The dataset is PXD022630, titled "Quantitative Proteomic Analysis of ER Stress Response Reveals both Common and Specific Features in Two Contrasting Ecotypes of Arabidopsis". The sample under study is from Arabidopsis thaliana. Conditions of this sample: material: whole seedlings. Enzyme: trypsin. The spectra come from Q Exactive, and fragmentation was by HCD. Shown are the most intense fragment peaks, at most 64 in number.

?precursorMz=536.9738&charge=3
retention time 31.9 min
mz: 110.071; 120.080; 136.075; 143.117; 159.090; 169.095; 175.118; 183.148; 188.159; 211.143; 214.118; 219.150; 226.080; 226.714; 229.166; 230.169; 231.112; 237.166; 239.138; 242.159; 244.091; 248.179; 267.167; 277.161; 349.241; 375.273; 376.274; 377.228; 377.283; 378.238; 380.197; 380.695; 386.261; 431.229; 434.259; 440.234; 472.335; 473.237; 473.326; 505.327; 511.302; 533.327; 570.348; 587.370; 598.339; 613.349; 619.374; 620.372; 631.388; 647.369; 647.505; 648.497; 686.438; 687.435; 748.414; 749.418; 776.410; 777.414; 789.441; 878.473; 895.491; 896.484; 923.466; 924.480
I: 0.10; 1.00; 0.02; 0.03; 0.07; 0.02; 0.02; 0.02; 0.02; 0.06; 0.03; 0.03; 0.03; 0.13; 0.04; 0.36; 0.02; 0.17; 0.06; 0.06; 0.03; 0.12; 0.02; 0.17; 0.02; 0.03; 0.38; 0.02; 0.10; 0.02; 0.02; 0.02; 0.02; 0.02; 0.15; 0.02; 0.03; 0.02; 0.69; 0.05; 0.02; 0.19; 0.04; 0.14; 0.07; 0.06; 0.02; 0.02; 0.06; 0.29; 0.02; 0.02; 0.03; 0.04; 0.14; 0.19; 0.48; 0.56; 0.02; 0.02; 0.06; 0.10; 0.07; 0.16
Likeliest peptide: [+229.1629]-FGVNEFVNPK[+229.1629] [0.99]
PTMs: a TMT 6/10/11-plex tag on the N-terminus and a TMT 6/10/11-plex tag on K10
Molecular formula: C70[13C]8H119N15[15N]2O19
Error: -5.1 ppm
Intensity explained: 62%
Bonds covered: 8 of 9
Order not shown by the fragments: F1-G2
Labelled peaks: 120.08 is immonium F | 214.12 is int(VN) | 226.08 is int(NE-H2O) | 230.17 is whole tag | 237.17 is y2++ | 244.09 is int(NE) | 349.24 is a1 | 376.27 is y1 | 377.28 is y1 iso1 | 434.26 is b2 | 473.33 is y2 | 505.33 is a3 | 533.33 is b3 | 570.35 is y3-NH3 | 587.37 is y3 | 619.37 is a4 | 647.37 is b4 | 686.44 is y4 | 748.41 is a5 | 776.41 is b5